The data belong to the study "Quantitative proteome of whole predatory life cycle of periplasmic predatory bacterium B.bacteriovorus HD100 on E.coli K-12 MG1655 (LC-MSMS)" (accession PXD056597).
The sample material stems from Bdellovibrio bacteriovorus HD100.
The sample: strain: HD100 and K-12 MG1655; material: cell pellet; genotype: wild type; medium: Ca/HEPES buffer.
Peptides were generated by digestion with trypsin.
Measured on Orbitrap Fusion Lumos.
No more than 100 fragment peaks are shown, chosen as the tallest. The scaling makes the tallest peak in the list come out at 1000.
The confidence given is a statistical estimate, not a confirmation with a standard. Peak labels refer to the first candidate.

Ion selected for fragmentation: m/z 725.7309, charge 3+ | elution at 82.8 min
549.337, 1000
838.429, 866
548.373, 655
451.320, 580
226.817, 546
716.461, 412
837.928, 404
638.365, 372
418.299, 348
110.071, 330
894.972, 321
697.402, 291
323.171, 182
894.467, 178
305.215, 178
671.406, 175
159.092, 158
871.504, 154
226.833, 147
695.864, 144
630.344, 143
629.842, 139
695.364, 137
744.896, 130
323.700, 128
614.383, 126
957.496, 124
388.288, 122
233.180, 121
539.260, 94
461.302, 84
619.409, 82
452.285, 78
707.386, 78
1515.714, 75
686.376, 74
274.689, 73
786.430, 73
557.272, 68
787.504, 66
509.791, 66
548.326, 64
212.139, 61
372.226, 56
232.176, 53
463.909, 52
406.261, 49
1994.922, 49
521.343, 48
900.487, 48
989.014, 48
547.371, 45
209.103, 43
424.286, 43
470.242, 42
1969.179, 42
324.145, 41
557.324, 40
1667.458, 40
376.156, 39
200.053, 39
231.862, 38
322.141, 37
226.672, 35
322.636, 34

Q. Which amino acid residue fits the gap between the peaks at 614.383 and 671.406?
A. The distance between the peaks is 57.023, which fits the residue mass of glycine (G), 57.021.

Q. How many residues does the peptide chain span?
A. The peptide is 14 residues long.

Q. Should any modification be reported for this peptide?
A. Yes, this peptide carries a TMTpro tag on the N-terminus and a TMTpro tag on K14.

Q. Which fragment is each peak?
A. y1+ at 451.320; y2+ at 614.383; y3+ at 671.406; y4+ at 786.430; y6+ at 957.496; b1+ at 418.299; b2+ at 549.337; b5+ at 871.504; y6-H2O++ at 470.242; a2+ at 521.343; int PPQ at 323.171; int PPQFS at 557.272; tag ion at 305.215

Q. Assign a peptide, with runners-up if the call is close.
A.
1. [TMTpro]-LMPPQFSLGNDGYK[TMTpro] (99%)

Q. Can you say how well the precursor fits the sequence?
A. Using the theoretical m/z of 725.7303, one obtains an error of +0.8 ppm.

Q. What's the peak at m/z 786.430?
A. At m/z 786.430 the ion is y4+, which denotes the last 4 residues (DGYK), charge 1+.